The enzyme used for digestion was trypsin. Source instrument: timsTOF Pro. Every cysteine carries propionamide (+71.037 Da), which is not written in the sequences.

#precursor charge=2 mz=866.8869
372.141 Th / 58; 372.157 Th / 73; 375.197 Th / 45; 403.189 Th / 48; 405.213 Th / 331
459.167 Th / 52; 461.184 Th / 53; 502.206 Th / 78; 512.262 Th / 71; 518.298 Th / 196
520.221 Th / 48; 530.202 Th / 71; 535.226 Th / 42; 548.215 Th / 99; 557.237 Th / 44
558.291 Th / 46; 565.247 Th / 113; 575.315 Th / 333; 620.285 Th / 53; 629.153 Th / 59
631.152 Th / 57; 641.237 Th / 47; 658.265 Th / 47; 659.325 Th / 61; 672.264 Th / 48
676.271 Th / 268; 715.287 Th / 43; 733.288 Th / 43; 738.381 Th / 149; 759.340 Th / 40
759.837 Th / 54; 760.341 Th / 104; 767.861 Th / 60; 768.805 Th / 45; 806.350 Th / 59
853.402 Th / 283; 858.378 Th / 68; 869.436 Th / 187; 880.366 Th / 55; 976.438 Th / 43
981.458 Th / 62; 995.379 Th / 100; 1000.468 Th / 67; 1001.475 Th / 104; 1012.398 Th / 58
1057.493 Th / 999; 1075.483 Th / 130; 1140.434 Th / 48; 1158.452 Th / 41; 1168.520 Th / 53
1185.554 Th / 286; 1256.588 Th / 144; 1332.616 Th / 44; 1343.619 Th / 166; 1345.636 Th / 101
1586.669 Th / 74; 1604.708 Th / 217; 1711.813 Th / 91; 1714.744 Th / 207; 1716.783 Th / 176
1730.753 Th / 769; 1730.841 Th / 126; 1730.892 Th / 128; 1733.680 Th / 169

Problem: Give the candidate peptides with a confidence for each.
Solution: GASCSAQGFDYGLGNSK (prob. 99%)

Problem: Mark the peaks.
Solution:
y4	405.213
y5	518.298
y6	575.315
y7	738.381
y8	853.402
y9	1000.468
y10	1057.493
y11	1185.554
y12	1256.588
y13	1343.619
y14++	759.340
y15	1604.708
b6	548.215
b7	676.271
b8	733.288
b9	880.366
b10	995.379
b11	1158.452
b16	1586.669
y6-NH3	558.291
y11-NH3	1168.520
y12-NH3++	620.285
b4-H2O	372.141
b5-H2O	459.167
b6-H2O	530.202
b7-H2O	658.265
b8-H2O	715.287
b11-H2O	1140.434
a6	520.221
prec-NH3++	858.378
internal-CSAQ	461.184
y14++ iso1	759.837

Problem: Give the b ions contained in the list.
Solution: b6, b7, b8, b9, b10, b11 and b16.